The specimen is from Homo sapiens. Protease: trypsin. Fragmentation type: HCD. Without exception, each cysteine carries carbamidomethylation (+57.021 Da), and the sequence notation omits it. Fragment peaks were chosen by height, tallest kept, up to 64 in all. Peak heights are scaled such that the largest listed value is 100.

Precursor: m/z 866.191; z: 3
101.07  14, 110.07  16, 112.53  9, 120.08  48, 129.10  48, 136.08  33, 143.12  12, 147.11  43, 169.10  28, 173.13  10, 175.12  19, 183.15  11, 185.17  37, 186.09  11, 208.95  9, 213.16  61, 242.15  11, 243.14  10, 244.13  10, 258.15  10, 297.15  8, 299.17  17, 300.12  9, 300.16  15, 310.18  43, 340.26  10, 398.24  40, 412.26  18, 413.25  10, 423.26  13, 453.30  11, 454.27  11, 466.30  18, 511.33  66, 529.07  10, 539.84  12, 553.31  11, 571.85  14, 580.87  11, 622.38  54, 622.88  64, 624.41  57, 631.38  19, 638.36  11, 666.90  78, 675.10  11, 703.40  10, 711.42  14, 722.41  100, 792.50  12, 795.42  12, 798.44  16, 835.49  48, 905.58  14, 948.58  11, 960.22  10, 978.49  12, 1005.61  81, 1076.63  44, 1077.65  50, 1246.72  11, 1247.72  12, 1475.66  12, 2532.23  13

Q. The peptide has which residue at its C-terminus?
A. K = lysine.

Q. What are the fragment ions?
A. 147.11: y1, 310.18: y2, 423.26: y3, 722.41: y6, 835.49: y7, 948.58: y8, 1005.61: y9, 1076.63: y10, 1246.72: y12, 213.16: b2, 398.24: b4, 511.33: b5, 624.41: b6, 792.50: b8, 905.58: b9, 1077.65: b11, 129.10: y1-H2O, 185.17: a2, 169.10: int PA, 186.09: int GQ, 242.15: int QI, 243.14: int LE, 244.13: int TAA, 299.17: int GQI, 300.16: int GLE, 412.26: int GQII, 454.27: int PAIAT, 101.07: immonium Q, 136.08: immonium Y, 1247.72: y12 iso1

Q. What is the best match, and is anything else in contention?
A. {"IVGQIIPAIATTTAAVAGLLGLELYK": "99%"}

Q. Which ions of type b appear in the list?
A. b2, b4, b5, b6, b8, b9 and b11.

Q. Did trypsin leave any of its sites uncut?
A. No missed cleavages.

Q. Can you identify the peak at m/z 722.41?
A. That peak, m/z 722.41, is y6: the last 6 residues (GLELYK), charge 1+.

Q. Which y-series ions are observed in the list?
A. y1, y2, y3, y6, y7, y8, y9, y10 and y12.